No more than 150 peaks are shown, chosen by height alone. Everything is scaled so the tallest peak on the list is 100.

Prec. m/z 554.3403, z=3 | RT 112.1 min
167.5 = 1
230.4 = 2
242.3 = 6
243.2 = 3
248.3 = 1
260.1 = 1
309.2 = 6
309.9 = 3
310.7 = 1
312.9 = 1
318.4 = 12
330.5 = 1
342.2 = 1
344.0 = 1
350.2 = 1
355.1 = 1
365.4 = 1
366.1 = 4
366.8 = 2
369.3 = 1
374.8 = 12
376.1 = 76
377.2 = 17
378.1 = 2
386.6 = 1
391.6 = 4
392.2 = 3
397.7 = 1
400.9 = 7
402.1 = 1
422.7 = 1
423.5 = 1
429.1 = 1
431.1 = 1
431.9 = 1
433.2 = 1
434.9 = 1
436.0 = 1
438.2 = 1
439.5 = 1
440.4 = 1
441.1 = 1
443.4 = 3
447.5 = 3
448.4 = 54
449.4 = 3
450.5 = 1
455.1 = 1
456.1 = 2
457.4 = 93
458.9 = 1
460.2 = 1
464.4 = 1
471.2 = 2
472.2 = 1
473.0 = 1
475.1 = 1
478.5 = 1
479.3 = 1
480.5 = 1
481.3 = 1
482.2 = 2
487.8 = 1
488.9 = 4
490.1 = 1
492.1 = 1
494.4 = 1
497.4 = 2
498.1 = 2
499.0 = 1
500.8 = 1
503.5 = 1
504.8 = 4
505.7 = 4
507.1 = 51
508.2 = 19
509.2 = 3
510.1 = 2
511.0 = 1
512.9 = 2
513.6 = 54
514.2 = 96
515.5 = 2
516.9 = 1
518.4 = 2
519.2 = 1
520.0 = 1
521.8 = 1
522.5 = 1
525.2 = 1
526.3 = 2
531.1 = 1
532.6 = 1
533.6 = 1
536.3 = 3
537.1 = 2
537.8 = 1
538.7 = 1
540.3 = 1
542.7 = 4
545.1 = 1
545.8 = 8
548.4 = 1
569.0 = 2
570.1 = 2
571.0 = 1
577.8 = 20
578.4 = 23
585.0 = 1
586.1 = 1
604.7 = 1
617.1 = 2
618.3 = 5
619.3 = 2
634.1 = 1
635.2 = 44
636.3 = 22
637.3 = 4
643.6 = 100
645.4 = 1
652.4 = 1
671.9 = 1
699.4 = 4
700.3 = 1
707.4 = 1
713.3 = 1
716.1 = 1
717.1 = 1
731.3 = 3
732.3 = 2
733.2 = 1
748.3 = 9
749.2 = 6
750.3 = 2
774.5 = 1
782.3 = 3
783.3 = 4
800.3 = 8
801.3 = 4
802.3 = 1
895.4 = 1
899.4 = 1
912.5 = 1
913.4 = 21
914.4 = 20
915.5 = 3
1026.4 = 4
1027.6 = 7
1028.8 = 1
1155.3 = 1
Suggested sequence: (tmt)-NILETLLQMK(tmt)
Assignment confidence: confident, 99%
Modifications: a TMT 6/10/11-plex tag on the N-terminus and a TMT 6/10/11-plex tag on K10
Elemental formula: C69[13C]8H135N15[15N]2O20S
Theoretical neutral mass: 1659.9999 Da
Mass error: -0.5 ppm
Share of listed intensity explained: 72%
Backbone bonds with an ion: 6 of 9
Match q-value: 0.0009
Source protein: Small ribosomal subunit protein mS35 (MRPS35, P82673)
Protein positions: 261-270
Neutral mass: 1659.999 Da
Marked peaks: y(3)++ 318.4, y(4)++ 374.8, y(1) 376.1, y(1) iso1 377.2, b(5)-H2O++ 391.6, b(6)-H2O++ 448.4, b(6)++ 457.4, b(7)-H2O++ 504.8, y(2) 507.1, y(2) iso1 508.2, b(7)++ 514.2, b(8)++ 577.8, y(3)-NH3 618.3, y(3)-NH3 iso1 619.3, y(3) 635.2, y(3) iso1 636.3, b(9)++ 643.6, b(4) 699.4, b(4) iso1 700.3, y(4)-NH3 731.3, y(4)-NH3 iso1 732.3, y(4) 748.3, b(5)-H2O 782.3, b(5)-NH3 783.3, b(5) 800.3, b(5) iso1 801.3, b(6) 913.4, b(7) 1026.4

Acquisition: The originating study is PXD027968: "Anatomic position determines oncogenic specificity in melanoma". The sample comes from Homo sapiens. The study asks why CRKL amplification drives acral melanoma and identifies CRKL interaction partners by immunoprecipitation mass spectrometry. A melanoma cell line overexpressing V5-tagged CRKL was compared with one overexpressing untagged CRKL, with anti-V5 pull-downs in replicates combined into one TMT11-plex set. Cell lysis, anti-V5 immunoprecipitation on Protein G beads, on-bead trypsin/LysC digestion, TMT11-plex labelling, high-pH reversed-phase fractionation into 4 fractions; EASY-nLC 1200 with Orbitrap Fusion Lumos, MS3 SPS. Sample details: strain: WM3918; material: melanoma cells; genotype: CRKL overexpression; extract: anti-V5 immunoprecipitation; multiplexed groups: V5-tagged CRKL bait (6 replicates) and untagged CRKL control (5 replicates). The peptides come from proteins digested with trypsin. Measured on Orbitrap Fusion Lumos (CID). Fragment masses are of low resolution, good to about 0.5 m/z.